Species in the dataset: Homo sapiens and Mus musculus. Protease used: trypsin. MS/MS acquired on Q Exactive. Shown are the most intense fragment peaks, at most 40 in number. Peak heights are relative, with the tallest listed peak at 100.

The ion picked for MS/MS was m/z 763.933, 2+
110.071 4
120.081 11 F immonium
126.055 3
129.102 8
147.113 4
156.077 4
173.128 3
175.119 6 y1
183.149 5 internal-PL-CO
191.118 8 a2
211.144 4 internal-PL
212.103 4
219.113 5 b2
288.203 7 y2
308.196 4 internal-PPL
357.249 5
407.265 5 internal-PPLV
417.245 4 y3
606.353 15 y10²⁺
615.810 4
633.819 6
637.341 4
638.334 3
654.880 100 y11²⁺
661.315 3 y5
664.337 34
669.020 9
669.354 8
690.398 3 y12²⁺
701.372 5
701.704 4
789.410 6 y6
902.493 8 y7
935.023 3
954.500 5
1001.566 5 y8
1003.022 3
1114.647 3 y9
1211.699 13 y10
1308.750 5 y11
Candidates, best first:
  FAPPLVIKEDELR (99%)
PTMs: none; Theoretical neutral mass: 1525.8504 Da; Share of listed intensity explained: 65%; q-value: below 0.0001; Protein: Ornithine aminotransferase, mitochondrial (OAT, P04181); Order taken from the database: E9-D10